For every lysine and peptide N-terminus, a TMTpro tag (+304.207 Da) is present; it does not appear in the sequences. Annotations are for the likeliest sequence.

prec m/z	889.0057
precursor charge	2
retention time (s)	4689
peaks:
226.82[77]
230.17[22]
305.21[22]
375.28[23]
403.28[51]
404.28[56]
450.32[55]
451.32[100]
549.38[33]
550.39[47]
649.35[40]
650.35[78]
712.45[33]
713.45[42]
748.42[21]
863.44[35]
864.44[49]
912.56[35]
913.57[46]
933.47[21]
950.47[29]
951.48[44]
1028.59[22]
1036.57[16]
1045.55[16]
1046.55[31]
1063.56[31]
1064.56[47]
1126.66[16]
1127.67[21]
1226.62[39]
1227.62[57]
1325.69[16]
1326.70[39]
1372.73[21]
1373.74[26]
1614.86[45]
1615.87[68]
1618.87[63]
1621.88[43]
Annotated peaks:
451.32: y1 +K
550.39: y2 +V
713.45: y3 +Y
913.57: y5 +SL
1028.59: y6 +D
1127.67: y7 +V
1373.74: y9 +MD
404.28: b1 +V
650.35: b3 +MD
864.44: b5 +VD
951.48: b6 +S
1064.56: b7 +L
1227.62: b8 +Y
1326.70: b9 +V
933.47: b6-H2O
1046.55: b7-H2O
1036.57: a7
305.21: intact tag
Ranking:
#1 VMDVDSLYVK	secure
Intensity explained: 49%; Bond coverage: 8 of 9; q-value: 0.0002; Taxon: Bdellovibrio bacteriovorus; Measured neutral mass: 1775.997 Da; Residues the ladder does not order: M2-D3

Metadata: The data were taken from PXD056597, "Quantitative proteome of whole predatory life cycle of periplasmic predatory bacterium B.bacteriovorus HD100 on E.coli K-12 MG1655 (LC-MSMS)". Taxon: Bdellovibrio bacteriovorus HD100. Sample conditions: strain: HD100 and K-12 MG1655; material: cell pellet; genotype: wild type; medium: Ca/HEPES buffer. For digestion, trypsin was used. Mass spectrometer used: Orbitrap Fusion Lumos.